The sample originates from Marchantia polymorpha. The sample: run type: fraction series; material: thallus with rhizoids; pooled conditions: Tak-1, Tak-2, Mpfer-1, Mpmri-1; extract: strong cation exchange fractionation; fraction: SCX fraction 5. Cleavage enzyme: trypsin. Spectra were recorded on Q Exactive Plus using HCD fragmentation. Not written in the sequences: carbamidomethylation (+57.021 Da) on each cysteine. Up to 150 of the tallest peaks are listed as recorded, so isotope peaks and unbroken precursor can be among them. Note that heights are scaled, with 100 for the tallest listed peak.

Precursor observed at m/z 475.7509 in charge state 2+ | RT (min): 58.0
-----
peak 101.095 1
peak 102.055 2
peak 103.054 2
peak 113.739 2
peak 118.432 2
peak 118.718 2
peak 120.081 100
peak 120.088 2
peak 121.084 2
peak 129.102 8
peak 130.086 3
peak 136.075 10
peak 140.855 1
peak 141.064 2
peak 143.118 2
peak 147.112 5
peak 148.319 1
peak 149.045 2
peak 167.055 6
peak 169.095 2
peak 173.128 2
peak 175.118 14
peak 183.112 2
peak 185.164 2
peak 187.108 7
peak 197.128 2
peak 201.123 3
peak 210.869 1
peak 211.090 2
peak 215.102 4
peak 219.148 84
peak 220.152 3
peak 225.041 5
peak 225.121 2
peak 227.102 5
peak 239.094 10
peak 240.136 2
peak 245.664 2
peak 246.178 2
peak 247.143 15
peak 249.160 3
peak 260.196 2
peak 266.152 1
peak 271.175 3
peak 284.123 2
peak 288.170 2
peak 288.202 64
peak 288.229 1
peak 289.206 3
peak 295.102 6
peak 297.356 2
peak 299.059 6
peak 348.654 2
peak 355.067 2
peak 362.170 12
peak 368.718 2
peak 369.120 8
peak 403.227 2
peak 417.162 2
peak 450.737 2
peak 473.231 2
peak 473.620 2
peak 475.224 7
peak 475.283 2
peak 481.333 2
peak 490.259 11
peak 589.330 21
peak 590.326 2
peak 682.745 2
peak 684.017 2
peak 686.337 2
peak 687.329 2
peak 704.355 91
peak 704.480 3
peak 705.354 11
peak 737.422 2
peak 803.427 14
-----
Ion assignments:
y1 +R: 175.118
y2 +I: 288.202
y3 +D: 403.227
y4 +S: 490.259
y5 +V: 589.330
y6 +D: 704.355
y7 +V: 803.427
b2 +FV: 247.143
b3 +D: 362.170
y2-NH3: 271.175
y4-NH3: 473.231
y6-NH3: 687.329
a2: 219.148
VS-H2O internal: 169.095
VS internal: 187.108
VD internal: 215.102
DVSD internal: 417.162
immonium F: 120.081
immonium F M+1: 121.084
a2 M+1: 220.152
y2 M+1: 289.206
y6 M+1: 705.354
Suggested sequence: FVDVSDIR, probability 99%
Precursor error: +0.4 ppm; Explained intensity: 74%; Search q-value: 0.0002; Organism: Marchantia polymorpha; Neutral mass: 949.487 Da; Order not shown by the fragments: none